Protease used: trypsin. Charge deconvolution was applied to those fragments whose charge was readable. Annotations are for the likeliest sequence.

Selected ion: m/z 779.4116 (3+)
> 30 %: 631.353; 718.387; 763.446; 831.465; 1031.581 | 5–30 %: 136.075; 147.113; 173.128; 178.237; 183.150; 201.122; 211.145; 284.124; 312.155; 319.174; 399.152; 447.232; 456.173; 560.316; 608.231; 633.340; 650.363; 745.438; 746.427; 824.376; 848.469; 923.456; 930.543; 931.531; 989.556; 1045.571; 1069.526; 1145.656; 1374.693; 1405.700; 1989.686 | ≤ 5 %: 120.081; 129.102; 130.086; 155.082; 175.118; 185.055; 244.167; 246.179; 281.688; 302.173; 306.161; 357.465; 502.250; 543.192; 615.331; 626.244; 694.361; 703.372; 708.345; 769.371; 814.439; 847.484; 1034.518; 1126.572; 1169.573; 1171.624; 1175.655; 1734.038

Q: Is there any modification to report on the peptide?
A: Negative.

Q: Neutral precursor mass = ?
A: 2335.213 Da; that is (m/z − 1.00728) times 3.

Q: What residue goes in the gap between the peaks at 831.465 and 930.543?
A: Gap 99.078: valine (V), residue mass 99.068.

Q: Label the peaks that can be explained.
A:
175.118 y1 +R
319.174 y3 +SG
447.232 y4 +Q
560.316 y5 +L
631.353 y6 +A
718.387 y7 +S
831.465 y8 +L
930.543 y9 +V
1031.581 y10 +T
1175.655 y12 +GS
1405.700 y14 +DD
650.363 b6
763.446 b7 +L
931.531 b9 +PA
814.439 y8-NH3
633.340 b6-NH3
745.438 b7-H2O
746.427 b7-NH3
173.128 TV-CO internal
183.150 LP-CO internal
201.122 TV internal
211.145 LP internal
284.124 PAD internal
399.152 PADD internal
456.173 PADDG internal

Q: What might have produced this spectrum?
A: QHGITLLPADDGSTVLSALQSGR - 99%